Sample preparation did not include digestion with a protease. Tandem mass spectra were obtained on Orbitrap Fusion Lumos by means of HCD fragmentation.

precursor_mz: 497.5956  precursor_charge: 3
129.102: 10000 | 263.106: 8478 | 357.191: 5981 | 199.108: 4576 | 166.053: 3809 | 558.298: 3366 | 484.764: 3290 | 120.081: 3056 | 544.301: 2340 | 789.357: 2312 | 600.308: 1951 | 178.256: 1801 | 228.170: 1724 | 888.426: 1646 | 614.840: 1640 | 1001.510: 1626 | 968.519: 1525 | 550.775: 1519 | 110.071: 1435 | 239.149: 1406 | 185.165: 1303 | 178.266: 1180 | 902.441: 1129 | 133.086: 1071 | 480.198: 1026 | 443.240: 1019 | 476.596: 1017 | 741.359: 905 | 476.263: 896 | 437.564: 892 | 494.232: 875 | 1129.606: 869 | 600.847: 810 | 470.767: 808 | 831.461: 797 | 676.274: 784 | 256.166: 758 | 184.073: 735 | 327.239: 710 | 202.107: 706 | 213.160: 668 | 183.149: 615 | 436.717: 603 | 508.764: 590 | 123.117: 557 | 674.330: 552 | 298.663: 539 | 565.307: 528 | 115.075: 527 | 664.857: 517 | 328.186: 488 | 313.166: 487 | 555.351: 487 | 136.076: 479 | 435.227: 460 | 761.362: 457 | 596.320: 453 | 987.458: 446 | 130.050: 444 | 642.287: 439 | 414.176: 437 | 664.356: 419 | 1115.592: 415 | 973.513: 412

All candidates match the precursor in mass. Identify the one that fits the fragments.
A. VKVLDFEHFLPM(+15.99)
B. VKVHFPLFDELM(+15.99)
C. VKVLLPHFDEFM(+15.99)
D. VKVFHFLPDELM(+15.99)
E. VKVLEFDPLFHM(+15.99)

A = VKVLDFEHFLPM(+15.99). Matching the b and y ions to the spectrum gives 12 for A, 3 for B, 3 for C, 3 for D and 4 for E.

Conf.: 99%
Peak assignments:
* 263.106 = y2
* 199.108 = y2-CH4SO
* 166.053 = y1
* 558.298 = b9^2
* 484.764 = b8^2
* 120.081 = imm(F)
* 789.357 = y6
* 228.170 = b2
* 614.840 = b10^2
* 968.519 = b8
* 110.071 = imm(H)
* 476.596 = precursor-CH4SO^3 13C
* 476.263 = precursor-CH4SO^3
* 831.461 = b7
* 327.239 = b3
* 328.186 = VLD internal
* 555.351 = b5
* 596.320 = y5-CH4SO
* 987.458 = y8-CH4SO
* 414.176 = FEH internal
* 1115.592 = b9